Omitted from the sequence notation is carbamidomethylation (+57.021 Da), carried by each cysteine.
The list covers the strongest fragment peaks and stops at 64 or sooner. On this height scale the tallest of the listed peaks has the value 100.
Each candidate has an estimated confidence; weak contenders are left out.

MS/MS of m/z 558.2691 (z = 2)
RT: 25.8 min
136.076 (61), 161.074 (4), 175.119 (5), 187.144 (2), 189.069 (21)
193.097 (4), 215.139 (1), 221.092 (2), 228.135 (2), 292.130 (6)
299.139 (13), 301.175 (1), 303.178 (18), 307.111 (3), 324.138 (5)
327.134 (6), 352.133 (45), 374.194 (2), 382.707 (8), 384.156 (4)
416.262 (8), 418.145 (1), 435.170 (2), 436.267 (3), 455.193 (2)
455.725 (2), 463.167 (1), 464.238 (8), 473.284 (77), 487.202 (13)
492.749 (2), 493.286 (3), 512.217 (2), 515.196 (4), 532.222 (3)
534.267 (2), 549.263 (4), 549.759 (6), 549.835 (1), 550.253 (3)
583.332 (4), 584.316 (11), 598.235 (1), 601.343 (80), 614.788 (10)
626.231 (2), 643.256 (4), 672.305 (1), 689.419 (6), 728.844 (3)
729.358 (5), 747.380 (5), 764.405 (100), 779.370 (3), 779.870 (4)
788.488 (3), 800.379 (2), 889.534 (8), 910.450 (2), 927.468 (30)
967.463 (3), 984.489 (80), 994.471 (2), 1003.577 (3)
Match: MGYYQGLGAR, 99%
Modified residues: none; Chemical formula: C49H74N14O14S; Monoisotopic mass: 1114.5230 Da; Error: +0.6 ppm; Explained intensity: 89%; Bonds covered: 8 of 9; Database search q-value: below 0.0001; Source protein: N,N-dimethylformamidase beta subunit-like C-terminal domain-containing protein (FEAC_25180, A0A0D8FRJ6); Residues the ladder does not order: G8-A9
Ion assignments:
136.076 imm. Y
161.074 a2
175.119 y1
189.069 b2
193.097 int. GY-CO
221.092 int. GY
292.130 int. YQ
299.139 int. YY-CO
301.175 y6 2+
303.178 y3
324.138 a3
327.134 int. YY
352.133 b3
374.194 y7-NH3 2+
382.707 y7 2+
384.156 int. GYY
416.262 y4
455.193 int. YYQ
455.725 y8-NH3 2+
464.238 y8 2+
473.284 y5
487.202 a4
492.749 y9 2+
512.217 int. GYYQ
515.196 b4
549.263 precursor-H2O 2+
549.759 precursor-NH3 2+
584.316 y6-NH3
601.343 y6
626.231 b5-NH3
643.256 b5
747.380 y7-NH3
764.405 y7
910.450 y8-NH3
927.468 y8
967.463 y9-NH3
984.489 y9
Likely also present: INTVTIQVTK, charge 2, m/z 558.83; its peaks: b2 228.135, y6 689.419, y7 788.488, y8 889.534, y9 1003.577

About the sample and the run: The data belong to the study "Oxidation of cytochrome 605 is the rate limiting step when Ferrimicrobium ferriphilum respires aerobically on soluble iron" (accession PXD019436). The material is from Ferrimicrobium acidiphilum DSM 19497. Sample conditions: strain: DSM 19497; material: cells. For digestion, trypsin was used. Instrument: Orbitrap Fusion; fragmentation: HCD.